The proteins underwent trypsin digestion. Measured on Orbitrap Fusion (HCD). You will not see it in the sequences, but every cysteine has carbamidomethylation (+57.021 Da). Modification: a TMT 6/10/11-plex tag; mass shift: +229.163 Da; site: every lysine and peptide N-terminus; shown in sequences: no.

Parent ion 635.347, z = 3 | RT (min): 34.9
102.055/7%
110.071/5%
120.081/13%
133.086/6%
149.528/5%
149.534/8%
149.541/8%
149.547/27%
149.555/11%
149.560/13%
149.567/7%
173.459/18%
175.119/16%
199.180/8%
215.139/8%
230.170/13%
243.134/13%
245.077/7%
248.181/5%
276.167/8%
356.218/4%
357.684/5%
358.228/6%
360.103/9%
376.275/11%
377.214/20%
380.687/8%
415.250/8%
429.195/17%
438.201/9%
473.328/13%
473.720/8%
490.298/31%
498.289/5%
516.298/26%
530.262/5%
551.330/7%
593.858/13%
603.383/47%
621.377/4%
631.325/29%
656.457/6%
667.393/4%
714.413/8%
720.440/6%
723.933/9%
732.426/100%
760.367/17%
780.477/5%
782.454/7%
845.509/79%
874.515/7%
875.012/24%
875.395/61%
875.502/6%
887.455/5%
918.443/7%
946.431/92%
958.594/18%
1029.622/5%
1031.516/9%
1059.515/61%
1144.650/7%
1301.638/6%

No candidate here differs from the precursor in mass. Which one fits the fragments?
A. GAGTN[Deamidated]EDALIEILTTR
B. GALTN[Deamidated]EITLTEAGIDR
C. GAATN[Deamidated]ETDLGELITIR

GAGTN[Deamidated]EDALIEILTTR, option A. Ion types: b and y; matched: 19 for A, 2 for B and 2 for C.

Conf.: near certain, 99%
Annotation:
mz,ion
175.119,y1+
276.167,y2+
377.214,y3+
490.298,y4+
603.383,y5+
732.426,y6+
845.509,y7+
958.594,y8+
1029.622,y9+
1144.650,y10+
358.228,b2+
415.250,b3+
516.298,b4+
631.325,b5+
760.367,b6+
875.395,b7+
946.431,b8+
1059.515,b9+
1301.638,b11+
714.413,y6-H2O+
498.289,b4-H2O+
1031.516,a9+
215.139,int LT
243.134,int IE
245.077,int N[Deamidated]E
356.218,int LIE
360.103,int N[Deamidated]ED
429.195,int EDAL
102.055,imm(E)
230.170,whole tag